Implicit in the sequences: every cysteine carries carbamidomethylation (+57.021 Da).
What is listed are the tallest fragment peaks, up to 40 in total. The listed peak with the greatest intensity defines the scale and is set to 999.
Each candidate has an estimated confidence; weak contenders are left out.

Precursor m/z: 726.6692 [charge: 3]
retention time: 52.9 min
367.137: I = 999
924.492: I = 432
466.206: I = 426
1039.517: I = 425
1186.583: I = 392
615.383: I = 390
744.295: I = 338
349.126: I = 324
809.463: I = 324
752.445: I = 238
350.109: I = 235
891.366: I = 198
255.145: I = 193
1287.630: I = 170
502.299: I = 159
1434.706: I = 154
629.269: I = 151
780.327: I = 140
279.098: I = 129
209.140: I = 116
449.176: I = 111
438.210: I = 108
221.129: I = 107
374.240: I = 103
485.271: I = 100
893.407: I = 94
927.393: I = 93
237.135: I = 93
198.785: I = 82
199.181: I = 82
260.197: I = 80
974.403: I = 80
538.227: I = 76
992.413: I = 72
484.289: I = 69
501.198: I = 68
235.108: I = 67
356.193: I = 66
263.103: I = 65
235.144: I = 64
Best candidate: DNHVYDFTFDDGHLQNIK (99%)
Modified residues: none
Elemental formula: C97H136N26O32
Calculated monoisotopic mass: 2176.9814 Da
Share of listed intensity explained: 87%
Residues the ladder does not order: D1-H3, I17-K18
Ion assignments:
367.137: I = 999 b3
924.492: I = 432 y8
466.206: I = 426 b4
1039.517: I = 425 y9
1186.583: I = 392 y10
615.383: I = 390 y5
744.295: I = 338 b6
349.126: I = 324 b3-H2O
809.463: I = 324 y7
752.445: I = 238 y6
350.109: I = 235 b3-NH3
891.366: I = 198 b7
255.145: I = 193 unknown
1287.630: I = 170 y11
502.299: I = 159 y4
1434.706: I = 154 y12
629.269: I = 151 b5
780.327: I = 140 unknown
279.098: I = 129 int YD
209.140: I = 116 int HV-CO
449.176: I = 111 b4-NH3
438.210: I = 108 a4
221.129: I = 107 unknown
374.240: I = 103 y3
485.271: I = 100 y4-NH3
893.407: I = 94 unknown
927.393: I = 93 unknown
237.135: I = 93 int HV
198.785: I = 82 unknown
199.181: I = 82 unknown
260.197: I = 80 y2
974.403: I = 80 b8-H2O
538.227: I = 76 unknown
992.413: I = 72 b8
484.289: I = 69 y4-H2O
501.198: I = 68 unknown
235.108: I = 67 int DF-CO
356.193: I = 66 int LQN
263.103: I = 65 int DF
235.144: I = 64 unknown

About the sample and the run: The sample: organism: Treponema phagedenis; material: cell pellet. Peptides were produced with trypsin as the protease. Spectra were acquired on Q Exactive.